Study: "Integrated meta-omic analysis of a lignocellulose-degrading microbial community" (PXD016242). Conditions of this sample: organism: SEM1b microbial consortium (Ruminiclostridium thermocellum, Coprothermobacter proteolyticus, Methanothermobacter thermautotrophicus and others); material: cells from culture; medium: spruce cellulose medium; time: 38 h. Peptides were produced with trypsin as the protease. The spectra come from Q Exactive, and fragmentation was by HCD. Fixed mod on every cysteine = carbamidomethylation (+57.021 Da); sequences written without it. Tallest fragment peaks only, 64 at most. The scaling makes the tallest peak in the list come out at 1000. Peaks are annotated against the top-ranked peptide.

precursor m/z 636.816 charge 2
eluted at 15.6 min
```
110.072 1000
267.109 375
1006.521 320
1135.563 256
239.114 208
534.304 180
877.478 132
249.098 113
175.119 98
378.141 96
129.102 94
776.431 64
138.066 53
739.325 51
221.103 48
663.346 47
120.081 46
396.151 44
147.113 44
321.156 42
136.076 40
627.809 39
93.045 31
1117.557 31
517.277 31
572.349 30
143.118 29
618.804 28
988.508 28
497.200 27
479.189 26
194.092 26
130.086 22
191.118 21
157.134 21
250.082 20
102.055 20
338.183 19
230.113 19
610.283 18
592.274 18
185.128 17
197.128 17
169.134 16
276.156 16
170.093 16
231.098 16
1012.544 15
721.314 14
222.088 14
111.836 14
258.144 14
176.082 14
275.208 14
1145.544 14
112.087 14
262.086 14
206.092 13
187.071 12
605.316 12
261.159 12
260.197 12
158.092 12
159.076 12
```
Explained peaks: y1 +R 175.119, y2 +Y 338.183, y4 +PV 534.304, y5 +E 663.346, y6 +L 776.431, y7 +T 877.478, y8 +E 1006.521, y9 +E 1135.563, b2 +HE 267.109, b3 +E 396.151, b4 +T 497.200, b5 +L 610.283, b6 +E 739.325, y1-NH3 158.092, y2-NH3 321.156, y4-NH3 517.277, y8-H2O 988.508, y9-H2O 1117.557, b2-H2O 249.098, b3-H2O 378.141, b4-H2O 479.189, b5-H2O 592.274, b6-H2O 721.314, a2 239.114, precursor-H2O^2 627.809, int PV-CO 169.134, int PV 197.128, int ET 231.098, immonium E 102.055, immonium H 110.072, immonium R-NH3 112.087, immonium Y 136.076
What it could be:
1) HEETLEPVYR [very high, 99%]
Calculated mass: 1271.6146 Da | Explained intensity: 82% | Cleavages seen: 8 of 9 | Source protein: Aspartokinase (Cthe_1375, A3DF78) | Position in protein: 258-267 | Taxon: Acetivibrio thermocellus | Measured neutral mass: 1271.617 Da | Cleavage: one end was not made by the enzyme